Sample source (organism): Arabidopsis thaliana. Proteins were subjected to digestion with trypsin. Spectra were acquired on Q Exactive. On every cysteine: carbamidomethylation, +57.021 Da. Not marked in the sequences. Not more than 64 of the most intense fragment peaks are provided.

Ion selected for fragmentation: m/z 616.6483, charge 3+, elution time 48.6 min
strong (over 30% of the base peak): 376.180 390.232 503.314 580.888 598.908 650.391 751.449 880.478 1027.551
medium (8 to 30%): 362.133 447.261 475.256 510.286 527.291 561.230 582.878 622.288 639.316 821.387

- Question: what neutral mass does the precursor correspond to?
  Multiplying (m/z − 1.00728) by 3 gives a neutral mass of 1846.923 Da.

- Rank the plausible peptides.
  FIDVM[Oxidation]QAFETFITAAK
Posterior probability: 99%
Runners-up: nothing close

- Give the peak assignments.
  376.180 b3
390.232 y4
447.261 a4
475.256 b4
503.314 y5
622.288 b5
650.391 y6
751.449 y7
821.387 b7
880.478 y8
1027.551 y9

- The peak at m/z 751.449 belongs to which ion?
  The annotation at m/z 751.449 is y7, which stands for the last 7 residues (TFITAAK), charge 1+.

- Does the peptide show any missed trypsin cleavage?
  None.

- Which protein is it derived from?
  Protein kinase domain-containing protein (At3g24190, A0A384KHA5), residues 593 to 608 (shared; other genes: 3).